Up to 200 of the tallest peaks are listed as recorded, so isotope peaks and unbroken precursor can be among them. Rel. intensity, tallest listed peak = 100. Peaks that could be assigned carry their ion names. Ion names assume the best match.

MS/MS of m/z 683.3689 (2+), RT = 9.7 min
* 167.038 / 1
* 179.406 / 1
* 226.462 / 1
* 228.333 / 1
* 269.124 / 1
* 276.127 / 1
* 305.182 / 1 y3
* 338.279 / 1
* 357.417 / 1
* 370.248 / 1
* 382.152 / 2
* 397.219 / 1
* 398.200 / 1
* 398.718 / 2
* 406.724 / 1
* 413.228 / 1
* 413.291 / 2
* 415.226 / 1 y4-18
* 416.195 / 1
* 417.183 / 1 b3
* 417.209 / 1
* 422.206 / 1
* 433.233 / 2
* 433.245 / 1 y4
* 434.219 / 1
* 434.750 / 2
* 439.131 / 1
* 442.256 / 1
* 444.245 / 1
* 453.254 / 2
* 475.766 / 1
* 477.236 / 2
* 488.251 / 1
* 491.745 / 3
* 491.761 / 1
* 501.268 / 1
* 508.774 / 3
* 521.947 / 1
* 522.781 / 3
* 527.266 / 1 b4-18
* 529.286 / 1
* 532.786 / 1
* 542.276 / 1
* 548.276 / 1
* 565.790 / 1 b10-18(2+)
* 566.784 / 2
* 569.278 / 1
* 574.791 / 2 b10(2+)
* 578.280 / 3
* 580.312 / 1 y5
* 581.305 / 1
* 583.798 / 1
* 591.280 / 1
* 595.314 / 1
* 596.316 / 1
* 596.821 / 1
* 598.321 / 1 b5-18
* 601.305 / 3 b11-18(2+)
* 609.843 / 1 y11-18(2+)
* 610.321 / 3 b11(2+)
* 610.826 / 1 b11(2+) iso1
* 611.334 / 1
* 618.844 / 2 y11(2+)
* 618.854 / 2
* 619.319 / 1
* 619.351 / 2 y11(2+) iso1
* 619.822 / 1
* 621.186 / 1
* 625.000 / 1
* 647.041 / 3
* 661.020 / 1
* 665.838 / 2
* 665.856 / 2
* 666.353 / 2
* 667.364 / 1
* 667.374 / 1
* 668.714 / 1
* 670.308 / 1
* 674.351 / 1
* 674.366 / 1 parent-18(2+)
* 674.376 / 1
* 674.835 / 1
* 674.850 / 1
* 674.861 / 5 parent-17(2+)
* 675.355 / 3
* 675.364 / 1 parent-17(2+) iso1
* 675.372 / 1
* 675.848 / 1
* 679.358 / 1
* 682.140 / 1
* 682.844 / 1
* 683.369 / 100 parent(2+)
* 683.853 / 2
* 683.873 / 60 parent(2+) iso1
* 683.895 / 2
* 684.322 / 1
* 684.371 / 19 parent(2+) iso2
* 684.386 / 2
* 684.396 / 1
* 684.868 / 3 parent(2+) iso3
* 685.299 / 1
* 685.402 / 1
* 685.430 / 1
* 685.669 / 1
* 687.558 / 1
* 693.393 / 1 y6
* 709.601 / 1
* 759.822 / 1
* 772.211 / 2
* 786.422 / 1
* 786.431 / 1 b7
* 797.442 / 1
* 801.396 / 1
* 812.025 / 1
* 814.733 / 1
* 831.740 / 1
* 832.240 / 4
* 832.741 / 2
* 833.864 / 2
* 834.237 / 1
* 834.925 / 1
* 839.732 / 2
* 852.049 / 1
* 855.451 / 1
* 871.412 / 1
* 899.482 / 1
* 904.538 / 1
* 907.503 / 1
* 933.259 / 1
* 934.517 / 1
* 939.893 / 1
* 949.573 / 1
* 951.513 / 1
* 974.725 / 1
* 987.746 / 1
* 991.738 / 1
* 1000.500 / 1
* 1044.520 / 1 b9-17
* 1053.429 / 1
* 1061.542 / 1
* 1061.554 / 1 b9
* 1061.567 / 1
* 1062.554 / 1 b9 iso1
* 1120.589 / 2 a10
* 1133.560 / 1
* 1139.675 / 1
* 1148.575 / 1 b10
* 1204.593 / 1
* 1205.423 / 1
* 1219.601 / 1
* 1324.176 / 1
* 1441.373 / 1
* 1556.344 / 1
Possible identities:
1. EMRKAGIFQSAK	99%
Formula: C59H100N18O17S; Precursor mass error: -0.2 ppm; Bonds covered: 8 of 11; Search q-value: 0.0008; Protein's organism: Mus musculus

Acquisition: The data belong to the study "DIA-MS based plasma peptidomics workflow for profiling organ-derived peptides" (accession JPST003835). The sample was taken from Mus musculus. The sample: material: kidney; extract: endogenous peptide extract. Undigested sample; no protease applied. Instrument | timsTOF HT.